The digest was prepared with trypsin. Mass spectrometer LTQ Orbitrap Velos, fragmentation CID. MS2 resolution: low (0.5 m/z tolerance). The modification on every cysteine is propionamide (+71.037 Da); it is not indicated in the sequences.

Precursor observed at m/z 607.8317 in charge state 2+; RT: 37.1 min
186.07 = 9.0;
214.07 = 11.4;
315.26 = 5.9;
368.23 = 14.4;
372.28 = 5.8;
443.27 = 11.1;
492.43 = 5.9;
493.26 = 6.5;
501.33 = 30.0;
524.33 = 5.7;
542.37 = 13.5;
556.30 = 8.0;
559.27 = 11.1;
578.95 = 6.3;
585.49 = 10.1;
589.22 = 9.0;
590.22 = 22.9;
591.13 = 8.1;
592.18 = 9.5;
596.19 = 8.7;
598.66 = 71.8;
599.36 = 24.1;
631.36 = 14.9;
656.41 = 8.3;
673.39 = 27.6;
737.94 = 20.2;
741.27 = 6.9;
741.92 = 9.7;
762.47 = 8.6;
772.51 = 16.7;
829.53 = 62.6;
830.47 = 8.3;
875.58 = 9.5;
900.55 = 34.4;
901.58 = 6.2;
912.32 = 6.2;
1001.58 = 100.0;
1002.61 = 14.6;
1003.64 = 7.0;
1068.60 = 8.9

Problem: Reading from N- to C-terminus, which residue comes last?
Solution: K (lysine).

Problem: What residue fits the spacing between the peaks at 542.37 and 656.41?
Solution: The interval measures 114.04 and matches asparagine (N), residue mass 114.04.

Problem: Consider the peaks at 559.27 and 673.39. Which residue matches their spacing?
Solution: Subtraction gives 114.12, which matches the residue mass of asparagine (N) (114.04).

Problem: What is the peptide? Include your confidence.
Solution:
#1 NVTAGVNPMALK, 99%

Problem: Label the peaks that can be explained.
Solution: y5 = 559.27 | y6 = 673.39 | y7 = 772.51 | y8 = 829.53 | y9 = 900.55 | y10 = 1001.58 | y10++ = 501.33 | b2 = 214.07 | b3 = 315.26 | b5 = 443.27 | b6 = 542.37 | b7 = 656.41 | b11 = 1068.60 | y10-H2O++ = 492.43 | b4-H2O = 368.23 | b6-H2O = 524.33 | a2 = 186.07 | p-H2O++ = 598.66 | y8 isotope = 830.47 | y9 isotope = 901.58 | y10 isotope = 1002.61

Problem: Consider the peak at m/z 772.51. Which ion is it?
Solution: The signal at m/z 772.51 corresponds to y7, namely the last 7 residues (VNPMALK), charge 1+.

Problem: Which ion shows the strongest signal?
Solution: The annotation at m/z 1001.58 is y10, which stands for the last 10 residues (TAGVNPMALK), charge 1+.